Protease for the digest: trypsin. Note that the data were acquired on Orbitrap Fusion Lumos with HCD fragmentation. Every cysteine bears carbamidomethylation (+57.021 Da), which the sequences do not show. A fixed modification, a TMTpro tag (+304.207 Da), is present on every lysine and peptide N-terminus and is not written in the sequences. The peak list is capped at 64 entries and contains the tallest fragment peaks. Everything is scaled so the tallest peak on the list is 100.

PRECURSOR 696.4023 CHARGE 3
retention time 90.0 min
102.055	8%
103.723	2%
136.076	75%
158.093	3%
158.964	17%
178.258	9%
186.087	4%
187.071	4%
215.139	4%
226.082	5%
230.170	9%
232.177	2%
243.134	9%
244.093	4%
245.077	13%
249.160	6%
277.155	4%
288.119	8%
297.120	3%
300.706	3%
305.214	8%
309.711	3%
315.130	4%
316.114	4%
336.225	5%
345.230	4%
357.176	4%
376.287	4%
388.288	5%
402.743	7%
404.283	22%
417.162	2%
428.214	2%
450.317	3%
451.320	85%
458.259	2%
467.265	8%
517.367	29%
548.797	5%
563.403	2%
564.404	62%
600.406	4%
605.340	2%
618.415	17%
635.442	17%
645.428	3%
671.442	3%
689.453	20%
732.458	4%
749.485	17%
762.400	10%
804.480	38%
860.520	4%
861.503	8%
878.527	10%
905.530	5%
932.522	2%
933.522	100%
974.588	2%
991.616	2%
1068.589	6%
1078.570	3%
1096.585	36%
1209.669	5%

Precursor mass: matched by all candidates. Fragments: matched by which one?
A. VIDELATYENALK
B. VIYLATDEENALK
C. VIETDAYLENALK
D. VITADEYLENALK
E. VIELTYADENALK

Answer: D (VITADEYLENALK). b and y ions matched: 8 for A, 8 for B, 11 for C, 14 for D and 8 for E.

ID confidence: very strong
Labelled peaks: 933.522 b6, 451.320 y1, 136.076 imm(Y), 564.404 y2, 804.480 b5, 1096.585 b7, 517.367 b2, 404.283 b1, 689.453 b4, 618.415 b3, 749.485 y4, 635.442 y3, 245.077 internal DE, 878.527 y5, 243.134 internal LE, 861.503 y5-NH3, 288.119 internal TAD, 102.055 imm(E), 305.214 whole tag, 1068.589 a7, 249.160 internal YL-CO, 905.530 a6, 226.082 internal EN-H2O, 1209.669 b8, 600.406 b3-H2O, 732.458 y4-NH3, 376.287 a1, 316.114 internal ADE, 315.130 internal ENA, 357.176 internal LEN, 244.093 internal EN, 187.071 internal AD, 215.139 internal IT, 277.155 internal YL, 186.087 internal NA, 860.520 y5-H2O, 671.442 b4-H2O, 1078.570 b7-H2O, 158.093 internal NA-CO, 297.120 internal ENA-H2O, 309.711 y3-NH3^2, 991.616 y6, 417.162 internal TADE, 428.214 internal LENA, 974.588 y6-NH3